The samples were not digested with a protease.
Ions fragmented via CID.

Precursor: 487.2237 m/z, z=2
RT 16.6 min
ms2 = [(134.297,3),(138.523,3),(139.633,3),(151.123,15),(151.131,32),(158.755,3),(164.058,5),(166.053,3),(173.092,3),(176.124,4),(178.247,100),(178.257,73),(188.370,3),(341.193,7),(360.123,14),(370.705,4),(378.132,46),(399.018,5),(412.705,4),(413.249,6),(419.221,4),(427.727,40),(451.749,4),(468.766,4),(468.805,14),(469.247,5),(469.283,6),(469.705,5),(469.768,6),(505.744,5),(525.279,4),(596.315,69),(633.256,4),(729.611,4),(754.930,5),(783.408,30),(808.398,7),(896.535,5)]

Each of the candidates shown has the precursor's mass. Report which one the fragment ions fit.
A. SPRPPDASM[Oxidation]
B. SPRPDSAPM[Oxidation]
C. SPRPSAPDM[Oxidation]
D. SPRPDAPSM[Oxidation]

The answer is C. Counting the matched b and y ions gives 4 for A, 4 for B, 7 for C and 4 for D.

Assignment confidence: 0.99
Peaks accounted for: 596.315 b6; 378.132 y3; 360.123 y3-H2O; 808.398 b8; 341.193 b3; 525.279 b5; 633.256 y6; 166.053 y1